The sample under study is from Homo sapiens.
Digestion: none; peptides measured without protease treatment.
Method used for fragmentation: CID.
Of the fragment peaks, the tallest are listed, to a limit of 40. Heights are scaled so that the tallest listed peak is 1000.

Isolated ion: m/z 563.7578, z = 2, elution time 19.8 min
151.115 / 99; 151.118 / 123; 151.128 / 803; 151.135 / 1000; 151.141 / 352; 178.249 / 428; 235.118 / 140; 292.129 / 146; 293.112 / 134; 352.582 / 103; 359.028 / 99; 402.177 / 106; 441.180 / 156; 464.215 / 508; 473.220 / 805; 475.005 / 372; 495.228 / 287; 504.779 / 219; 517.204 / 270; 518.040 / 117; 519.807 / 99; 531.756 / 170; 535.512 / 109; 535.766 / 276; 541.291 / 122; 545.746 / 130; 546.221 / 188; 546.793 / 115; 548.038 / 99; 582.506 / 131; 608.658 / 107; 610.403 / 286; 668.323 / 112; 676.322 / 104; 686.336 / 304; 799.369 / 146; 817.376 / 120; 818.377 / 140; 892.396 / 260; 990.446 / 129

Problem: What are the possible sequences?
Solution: HPSQHVMQY
Match confidence: 0.99

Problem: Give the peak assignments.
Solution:
* 441.180 = y3
* 892.396 = y7
* 495.228 = y8^2+
* 235.118 = b2
* 686.336 = b6
* 817.376 = b7
* 473.220 = b8^2+
* 292.129 = y2-18
* 293.112 = y2-17
* 668.323 = b6-18
* 799.369 = b7-18
* 464.215 = b8-18^2+